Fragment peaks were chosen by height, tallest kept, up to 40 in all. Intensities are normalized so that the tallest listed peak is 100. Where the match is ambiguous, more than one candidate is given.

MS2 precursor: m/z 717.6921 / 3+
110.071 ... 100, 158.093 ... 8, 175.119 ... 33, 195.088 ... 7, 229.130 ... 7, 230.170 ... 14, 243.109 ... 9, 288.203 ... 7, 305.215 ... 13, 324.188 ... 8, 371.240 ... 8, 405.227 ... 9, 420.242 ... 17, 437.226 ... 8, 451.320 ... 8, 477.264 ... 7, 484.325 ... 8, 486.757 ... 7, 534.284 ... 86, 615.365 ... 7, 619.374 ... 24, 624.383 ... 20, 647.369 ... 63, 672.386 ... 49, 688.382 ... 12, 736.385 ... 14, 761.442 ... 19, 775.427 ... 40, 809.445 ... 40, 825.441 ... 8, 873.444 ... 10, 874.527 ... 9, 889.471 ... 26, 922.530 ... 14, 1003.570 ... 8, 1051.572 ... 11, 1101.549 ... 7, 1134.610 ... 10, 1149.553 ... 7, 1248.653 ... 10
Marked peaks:
y1: 175.119
y2: 288.203
y6: 736.385
y7: 873.444
y7++: 437.226
b1: 420.242
b2: 477.264
b3: 534.284
b4: 647.369
b5: 775.427
b6: 889.471
y1-NH3: 158.093
y5-CH4SO: 615.365
y6-CH4SO: 672.386
y7-CH4SO: 809.445
y7-CH4SO++: 405.227
y8-CH4SO: 922.530
y9-CH4SO: 1051.572
b8-CH4SO: 1101.549
a4: 619.374
internal HG: 195.088
internal QN: 243.109
imm(H): 110.071
whole tag: 305.215
Candidate sequences: {"[TMTpro]-DGGLQNM[Oxidation]ELHGM[Oxidation]IMLR": "favoured, 65%", "[TMTpro]-DGGLQNM[Oxidation]ELHGMIM[Oxidation]LR": "outside chance, 30%"}
The peaks do not settle the modification site.
Protein's organism: Homo sapiens

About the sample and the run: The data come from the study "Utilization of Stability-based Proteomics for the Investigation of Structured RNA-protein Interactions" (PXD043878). Species: Homo sapiens. The sample: strain: LNCaP; material: nuclear lysate. Proteins were proteolysed with trypsin. Measured on Orbitrap Exploris 480 (HCD).